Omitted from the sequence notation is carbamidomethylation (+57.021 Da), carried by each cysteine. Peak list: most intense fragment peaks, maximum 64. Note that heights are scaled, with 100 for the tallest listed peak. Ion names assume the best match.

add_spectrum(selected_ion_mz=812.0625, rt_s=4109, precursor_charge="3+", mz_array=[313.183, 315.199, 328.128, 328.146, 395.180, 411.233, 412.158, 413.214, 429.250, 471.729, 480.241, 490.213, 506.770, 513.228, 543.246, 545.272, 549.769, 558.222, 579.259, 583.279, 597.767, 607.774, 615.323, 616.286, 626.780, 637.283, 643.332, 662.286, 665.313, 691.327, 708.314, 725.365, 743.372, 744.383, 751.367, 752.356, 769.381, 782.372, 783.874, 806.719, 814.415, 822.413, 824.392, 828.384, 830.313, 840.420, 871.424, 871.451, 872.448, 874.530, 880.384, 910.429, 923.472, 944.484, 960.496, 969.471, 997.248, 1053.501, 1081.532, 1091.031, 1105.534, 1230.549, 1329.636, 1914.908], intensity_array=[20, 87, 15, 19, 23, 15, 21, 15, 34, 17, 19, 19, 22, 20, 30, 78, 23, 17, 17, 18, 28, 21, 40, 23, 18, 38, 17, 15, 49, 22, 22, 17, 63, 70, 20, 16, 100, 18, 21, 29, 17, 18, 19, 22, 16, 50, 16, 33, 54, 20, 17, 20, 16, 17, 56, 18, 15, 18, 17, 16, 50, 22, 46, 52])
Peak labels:
  769.381 b9
  315.199 y3
  743.372 y6
  1105.534 y9
  840.420 b10
  1329.636 b15
  615.323 y5
  429.250 y4
  871.451 y7
  1230.549 b14
  751.367 b9-H2O
  313.183 b4
  824.392 y15-H2O^2
  822.413 b10-H2O
  923.472 b11-H2O
  752.356 b9-NH3
  411.233 y4-H2O
Assignment: AAGLGDQGVATSSDVFSQQWNPAK, probable, 90%
PTMs: none; Molecular formula: C105H160N30O37; Mass error: +3.9 ppm; Share of listed intensity explained: 36%; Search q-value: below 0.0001; Neutral mass: 2433.166 Da; Residues whose order the peaks leave open: A1-L4, G5-V9, T11-D14, F16-S17, P22-K24

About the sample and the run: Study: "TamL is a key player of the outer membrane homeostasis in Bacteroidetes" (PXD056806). The biological material was derived from Flavobacterium johnsoniae. Proteins were subjected to digestion with trypsin. The mass spectrometer used for acquisition was timsTOF Pro.